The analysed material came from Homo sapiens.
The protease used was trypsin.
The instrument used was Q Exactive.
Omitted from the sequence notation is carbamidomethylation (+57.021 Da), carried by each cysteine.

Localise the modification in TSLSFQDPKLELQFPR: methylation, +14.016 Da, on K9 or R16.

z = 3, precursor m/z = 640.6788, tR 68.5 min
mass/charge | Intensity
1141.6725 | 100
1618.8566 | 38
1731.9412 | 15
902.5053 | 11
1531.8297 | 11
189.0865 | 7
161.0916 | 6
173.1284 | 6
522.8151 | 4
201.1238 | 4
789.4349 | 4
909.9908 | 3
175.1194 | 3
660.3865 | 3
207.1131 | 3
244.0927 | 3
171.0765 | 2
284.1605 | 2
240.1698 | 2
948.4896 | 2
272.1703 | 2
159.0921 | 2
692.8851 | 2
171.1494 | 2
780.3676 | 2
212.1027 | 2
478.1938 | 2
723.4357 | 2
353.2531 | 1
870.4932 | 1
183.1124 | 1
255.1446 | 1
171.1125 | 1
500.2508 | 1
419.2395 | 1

K9, not R16, is consistent with y1+ at 175.1194, y6+ at 789.4349 and y7+ at 902.5053. So it is K9: TSLSFQDPK(me)LELQFPR.

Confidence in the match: high
Assignments: 161.0916: a2+, 171.0765: b2-H2O+, 173.1284: SL-CO internal, 175.1194: y1+, 183.1124: SL-H2O internal, 189.0865: b2+, 201.1238: SL internal, 240.1698: PK(me) internal, 244.0927: QD internal, 255.1446: y2-NH3+, 272.1703: y2+, 284.1605: b3-H2O+, 353.2531: PK(me)L internal, 419.2395: y3+, 478.1938: SFQD internal, 522.8151: y8++, 660.3865: y5+, 692.8851: y11++, 723.4357: PK(me)LELQ internal, 789.4349: y6+, 902.5053: y7+, 909.9908: y15++, 1141.6725: y9+, 1531.8297: y12+, 1618.8566: y13+, 1731.9412: y14+